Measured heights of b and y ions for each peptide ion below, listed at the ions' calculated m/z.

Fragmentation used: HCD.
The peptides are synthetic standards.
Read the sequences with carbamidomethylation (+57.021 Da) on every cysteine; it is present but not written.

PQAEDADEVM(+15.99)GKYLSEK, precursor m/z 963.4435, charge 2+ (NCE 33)
147.1128 90 y1,
226.1186 999 b2,
276.1554 90 y2,
297.1557 460 b3,
363.1874 410 y3,
426.1983 250 b4,
476.2715 220 y4,
541.2253 300 b5,
612.2624 70 b6,
639.3348 270 y5,
727.2893 220 b7,
750.8480 20 y13(2+),
767.4298 30 y6,
824.4512 270 y7,
850.8878 110 y15(2+),
856.3319 130 b8,
914.9171 100 y16(2+),
955.4003 110 b9,
971.4866 150 y8,
1070.5551 120 y9,
1102.4358 30 b10,
1199.5977 100 y10,
1314.6246 100 y11,
1385.6617 100 y12,
1500.6886 30 y13,
1700.7683 30 y15

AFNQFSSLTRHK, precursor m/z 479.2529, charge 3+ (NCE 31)
147.1128 150 y1,
219.1128 380 b2,
284.1717 70 y2,
327.7059 20 y5(2+),
333.1557 40 b3,
371.2219 60 y6(2+),
414.7379 160 y7(2+),
440.2728 60 y3,
461.2143 20 b4,
488.2722 270 y8(2+),
541.3205 190 y4,
552.3015 190 y9(2+),
609.3229 999 y10(2+),
654.4045 100 y5,
682.8571 190 y11(2+),
741.4366 180 y6,
828.4686 370 y7,
975.5370 300 y8

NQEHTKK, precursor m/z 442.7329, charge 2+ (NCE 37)
147.1128 999 y1,
243.1088 240 b2,
257.1608 60 y4(2+),
275.2078 250 y2,
372.1514 80 b3,
376.2554 270 y3,
385.7114 110 y6(2+),
509.2103 50 b4,
513.3143 210 y4,
610.2579 40 b5,
642.3569 180 y5,
770.4155 60 y6

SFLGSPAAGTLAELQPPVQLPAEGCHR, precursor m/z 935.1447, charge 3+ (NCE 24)
175.1190 34 y1,
235.1077 477 b2,
348.1918 136 b3,
405.2133 68 b4,
413.6849 68 y7(2+),
470.2269 11 y8(2+),
492.2453 182 b5,
529.2300 34 y4,
632.3168 11 y11(2+),
660.3351 11 b7,
680.8431 999 y12(2+),
731.3723 34 b8,
744.8724 23 y13(2+),
801.4145 34 y14(2+),
826.3624 250 y7,
865.9358 23 y15(2+),
889.4414 11 b10,
901.4543 45 y16(2+),
939.4465 45 y8,
957.9963 34 y17(2+),
1002.5255 11 b11,
1008.5202 34 y18(2+),
1037.0309 125 y19(2+),
1067.5051 34 y9,
1072.5494 68 y20(2+),
1073.5626 57 b12,
1108.0680 45 y21(2+),
1156.5945 885 y22(2+),
1200.1105 125 y23(2+),
1202.6052 34 b13,
1228.6212 375 y24(2+),
1263.6262 57 y11,
1285.1632 125 y25(2+),
1315.6892 23 b14,
1360.6791 329 y12,
1443.7478 57 b15,
1488.7375 23 y13,
1601.8217 11 y14

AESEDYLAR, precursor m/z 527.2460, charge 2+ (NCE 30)
175.1190 70 y1,
201.0870 340 b2,
246.1561 100 y2,
288.1190 30 b3,
359.2401 100 y3,
522.3035 230 y4,
637.3304 320 y5,
766.3730 160 y6,
853.4050 999 y7,
982.4476 30 y8